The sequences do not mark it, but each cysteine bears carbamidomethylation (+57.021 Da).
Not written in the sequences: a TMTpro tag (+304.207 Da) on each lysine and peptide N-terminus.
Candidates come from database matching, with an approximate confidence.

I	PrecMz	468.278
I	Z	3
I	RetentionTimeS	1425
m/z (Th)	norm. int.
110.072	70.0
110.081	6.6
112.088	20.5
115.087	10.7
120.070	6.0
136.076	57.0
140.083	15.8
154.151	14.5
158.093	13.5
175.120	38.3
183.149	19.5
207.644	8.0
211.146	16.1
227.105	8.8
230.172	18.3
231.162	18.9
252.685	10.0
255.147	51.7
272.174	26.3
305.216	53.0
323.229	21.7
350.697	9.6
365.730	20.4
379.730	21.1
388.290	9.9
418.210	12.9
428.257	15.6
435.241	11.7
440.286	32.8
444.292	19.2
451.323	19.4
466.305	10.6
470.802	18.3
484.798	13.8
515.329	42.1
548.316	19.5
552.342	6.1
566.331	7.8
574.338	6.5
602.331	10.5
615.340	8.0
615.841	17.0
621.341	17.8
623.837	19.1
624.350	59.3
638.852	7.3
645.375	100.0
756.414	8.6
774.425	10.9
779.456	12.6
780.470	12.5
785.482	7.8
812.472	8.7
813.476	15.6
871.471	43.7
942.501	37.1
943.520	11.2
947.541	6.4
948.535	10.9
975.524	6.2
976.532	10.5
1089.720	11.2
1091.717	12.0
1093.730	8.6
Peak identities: 175.12 = y1 +R, 272.17 = y2 +P, 435.24 = y3 +Y, 548.32 = y4 +L, 645.38 = y5 +P, 774.43 = y6 +E, 871.47 = y7 +P, 942.50 = y8 +A, 231.16 = b1²⁺ +R, 379.73 = b4²⁺ +APE, 428.26 = b5²⁺ +P, 484.80 = b6²⁺ +L, 566.33 = b7²⁺ +Y, 158.09 = y1-NH3, 255.15 = y2-NH3, 418.21 = y3-NH3, 756.41 = y6-H2O, 515.33 = b2-NH3, 183.15 = PL-CO internal, 211.15 = PL internal, 227.11 = PE internal, 112.09 = imm R-NH3, 136.08 = imm Y, 305.22 = intact tag
Call: RAPEPLYPR, probability 99%
Formula: C58[13C]7H104N16[15N]2O16
Calculated monoisotopic mass: 1401.8053 Da
Bonds covered: 8 of 8
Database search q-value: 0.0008
Source protein: DnaJ homolog subfamily B member 5 (Dnajb5, O89114)
Species: Mus musculus
Residues the ladder does not order: none

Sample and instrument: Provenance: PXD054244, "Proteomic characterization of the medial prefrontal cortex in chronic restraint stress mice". Taxon: Mus musculus. Conditions of this sample: material: medial prefrontal cortex. The proteins underwent trypsin digestion. Acquisition was done on Orbitrap Fusion Lumos.